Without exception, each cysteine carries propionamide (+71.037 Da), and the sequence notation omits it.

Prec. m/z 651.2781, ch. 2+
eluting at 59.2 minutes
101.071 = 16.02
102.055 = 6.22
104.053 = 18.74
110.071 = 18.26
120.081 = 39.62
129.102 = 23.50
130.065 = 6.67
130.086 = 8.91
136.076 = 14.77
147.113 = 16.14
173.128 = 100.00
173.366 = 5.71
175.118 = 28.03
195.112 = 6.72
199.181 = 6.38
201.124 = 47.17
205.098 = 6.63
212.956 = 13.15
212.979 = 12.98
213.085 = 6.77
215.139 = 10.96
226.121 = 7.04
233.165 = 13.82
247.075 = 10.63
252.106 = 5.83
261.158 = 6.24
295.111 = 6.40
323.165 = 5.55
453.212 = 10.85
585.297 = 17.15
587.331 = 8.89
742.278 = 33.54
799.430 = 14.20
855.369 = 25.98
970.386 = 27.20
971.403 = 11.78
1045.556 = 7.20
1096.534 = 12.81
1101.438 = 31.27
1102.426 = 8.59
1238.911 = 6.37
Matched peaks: y1 (175.118), y3 (453.212), y5 (742.278), y6 (855.369), y7 (970.386), y8 (1101.438), b2 (201.124), a2 (173.128), MD internal (247.075), imm. M (104.053), imm. Y (136.076)
Candidates, best first:
- SIMDICDYDR: firm
Molecular formula: C53H84N14O20S2
Error: -0.9 ppm
Share of listed intensity explained: 51%
Cleavages seen: 6 of 9
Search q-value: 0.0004
Precursor neutral mass: 1300.542 Da

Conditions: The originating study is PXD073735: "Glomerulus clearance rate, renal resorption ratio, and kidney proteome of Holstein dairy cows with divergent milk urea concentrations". The specimen is from Bos taurus. Protein digestion was performed with trypsin. The instrument was Q Exactive HF.